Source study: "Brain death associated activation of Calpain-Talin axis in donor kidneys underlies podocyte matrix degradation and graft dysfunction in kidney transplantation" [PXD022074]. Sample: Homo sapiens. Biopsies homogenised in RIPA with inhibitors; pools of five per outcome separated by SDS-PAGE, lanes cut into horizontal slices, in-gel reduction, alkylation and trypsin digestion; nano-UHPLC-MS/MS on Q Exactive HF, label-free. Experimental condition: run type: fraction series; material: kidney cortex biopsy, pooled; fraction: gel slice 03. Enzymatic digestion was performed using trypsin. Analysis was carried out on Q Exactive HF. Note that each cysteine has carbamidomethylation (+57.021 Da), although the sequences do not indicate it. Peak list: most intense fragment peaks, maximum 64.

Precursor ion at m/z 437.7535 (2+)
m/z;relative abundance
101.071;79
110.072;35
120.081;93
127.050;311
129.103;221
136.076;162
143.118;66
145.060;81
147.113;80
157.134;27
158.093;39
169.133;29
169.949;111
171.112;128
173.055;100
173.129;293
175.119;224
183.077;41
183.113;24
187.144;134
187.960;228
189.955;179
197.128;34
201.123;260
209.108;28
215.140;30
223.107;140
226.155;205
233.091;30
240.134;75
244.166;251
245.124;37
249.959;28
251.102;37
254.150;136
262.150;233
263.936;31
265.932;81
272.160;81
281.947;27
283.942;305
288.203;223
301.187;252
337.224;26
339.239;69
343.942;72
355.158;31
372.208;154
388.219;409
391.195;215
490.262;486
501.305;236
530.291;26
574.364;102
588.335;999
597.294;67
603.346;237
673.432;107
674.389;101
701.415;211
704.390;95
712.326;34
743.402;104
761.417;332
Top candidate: LGTLVESR
Assignment confidence: 99%
Modified residues: none
Formula: C37H67N11O13
Theoretical neutral mass: 873.4920 Da
Mass error: +0.5 ppm
Intensity explained: 30%
Bonds covered: 7 of 7
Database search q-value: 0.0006
Stretches of unproven order: none
Peak identities:
  143.118 a2+
  158.093 y1-NH3+
  171.112 b2+
  175.119 y1+
  244.166 a3+
  245.124 y2-NH3+
  254.150 b3-H2O+
  262.150 y2+
  272.160 b3+
  372.208 y7-H2O++
  391.195 y3+
  490.262 y4+
  603.346 y5+
  704.390 y6+
  743.402 y7-H2O+
  761.417 y7+
Further peaks fit a co-eluting peptide: GDISISGPK, charge 2, m/z 437.24; its peaks: y1+ 147.113, b2+ 173.055, y3+ 301.187, y4+ 388.219, y5+ 501.305, y6+ 588.335, y7+ 701.415